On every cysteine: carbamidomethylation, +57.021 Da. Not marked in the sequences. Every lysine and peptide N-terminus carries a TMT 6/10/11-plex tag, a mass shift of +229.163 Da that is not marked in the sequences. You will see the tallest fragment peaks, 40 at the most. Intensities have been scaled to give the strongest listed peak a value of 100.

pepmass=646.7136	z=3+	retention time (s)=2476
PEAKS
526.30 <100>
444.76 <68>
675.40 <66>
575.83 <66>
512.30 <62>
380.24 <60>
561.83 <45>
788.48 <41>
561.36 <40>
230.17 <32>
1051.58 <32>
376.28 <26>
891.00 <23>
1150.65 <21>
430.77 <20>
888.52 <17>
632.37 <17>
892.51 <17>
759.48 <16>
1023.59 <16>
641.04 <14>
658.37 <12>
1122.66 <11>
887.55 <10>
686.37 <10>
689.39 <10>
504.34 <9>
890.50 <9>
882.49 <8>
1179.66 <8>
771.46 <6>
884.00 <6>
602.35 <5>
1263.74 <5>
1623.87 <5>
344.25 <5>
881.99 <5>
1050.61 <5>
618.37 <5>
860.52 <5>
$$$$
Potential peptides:
* KGDEYVINGQK (very strong, 99%)
Mods: only the fixed ones
Molecular formula: C78[13C]12H147N18[15N]3O25
Mass error: -0.0 ppm
Cleavages seen: 8 of 10
Taxon: Mus musculus
Fragment assignments:
y1	376.28
y2	504.34
y3	561.36
y4	675.40
y5	788.48
y6	887.55
y7	1050.61
y8	1179.66
b3	759.48
b3²⁺	380.24
b4	888.52
b4²⁺	444.76
b5	1051.58
b5²⁺	526.30
b6	1150.65
b6²⁺	575.83
b7	1263.74
b7²⁺	632.37
b8²⁺	689.39
y4-NH3	658.37
y5-NH3	771.46
a4	860.52
a5	1023.59
a6	1122.66
parent-NH3³⁺	641.04
cleaved tag	230.17

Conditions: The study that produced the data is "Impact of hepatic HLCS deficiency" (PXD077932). Sample species: Mus musculus. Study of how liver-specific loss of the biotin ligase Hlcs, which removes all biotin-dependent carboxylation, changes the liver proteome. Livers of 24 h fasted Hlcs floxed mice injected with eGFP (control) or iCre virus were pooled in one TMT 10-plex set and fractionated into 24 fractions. Experimental condition: run type: fraction series; material: liver; genotype: Hlcs floxed; time: 24 h fasted; tmt mix: eGFP-injected control and iCre-injected Hlcs liver knockout; fraction: 6. Cleavage enzyme: trypsin. Acquisition: HCD on Orbitrap Fusion Lumos.